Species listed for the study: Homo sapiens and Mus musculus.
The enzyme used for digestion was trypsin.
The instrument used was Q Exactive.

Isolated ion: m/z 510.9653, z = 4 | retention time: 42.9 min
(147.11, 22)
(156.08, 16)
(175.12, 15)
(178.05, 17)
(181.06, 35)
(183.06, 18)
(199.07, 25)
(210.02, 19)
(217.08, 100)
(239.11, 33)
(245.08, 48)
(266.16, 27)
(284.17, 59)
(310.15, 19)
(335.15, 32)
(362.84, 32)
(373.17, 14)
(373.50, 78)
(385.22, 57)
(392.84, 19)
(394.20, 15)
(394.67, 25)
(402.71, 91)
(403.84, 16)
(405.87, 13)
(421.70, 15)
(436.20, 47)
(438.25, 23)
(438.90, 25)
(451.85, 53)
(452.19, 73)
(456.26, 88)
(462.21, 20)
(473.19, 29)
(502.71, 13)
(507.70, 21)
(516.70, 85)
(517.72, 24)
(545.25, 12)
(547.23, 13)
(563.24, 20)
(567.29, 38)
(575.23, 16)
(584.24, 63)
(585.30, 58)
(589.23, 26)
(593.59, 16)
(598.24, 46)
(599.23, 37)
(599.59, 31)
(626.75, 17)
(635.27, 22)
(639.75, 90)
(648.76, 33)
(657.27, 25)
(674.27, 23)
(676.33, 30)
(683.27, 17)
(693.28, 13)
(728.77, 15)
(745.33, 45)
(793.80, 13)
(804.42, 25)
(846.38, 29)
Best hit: DEYERHN[+0.9840]SYTC[+57.0215]EATHK [90%]
Chemical formula: C84H121N25O33S; Theoretical neutral mass: 2039.8279 Da; Error: +2.0 ppm; Share of listed intensity explained: 49%; Backbone bonds with an ion: 11 of 15; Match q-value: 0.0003; Precursor neutral mass: 2039.832 Da; Stretches of unproven order: D1-E2, Y3-R5, H6-N7
Fragment ions: 147.11 y(1); 217.08 a(2); 239.11 int. TH; 245.08 b(2); 266.16 y(2)-H2O; 284.17 y(2); 310.15 int. ATH; 373.17 y(6)^2; 385.22 y(3); 438.25 y(4)-H2O; 456.26 y(4); 473.19 b(7)^2; 507.70 b(8)-H2O^2; 516.70 b(8)^2; 567.29 y(5)-H2O; 585.30 y(5); 589.23 b(9)-H2O^2; 598.24 b(9)^2; 599.59 y(14)^3; 639.75 b(10)-H2O^2; 648.76 b(10)^2; 693.28 b(5); 728.77 b(11)^2; 745.33 y(6); 846.38 y(7)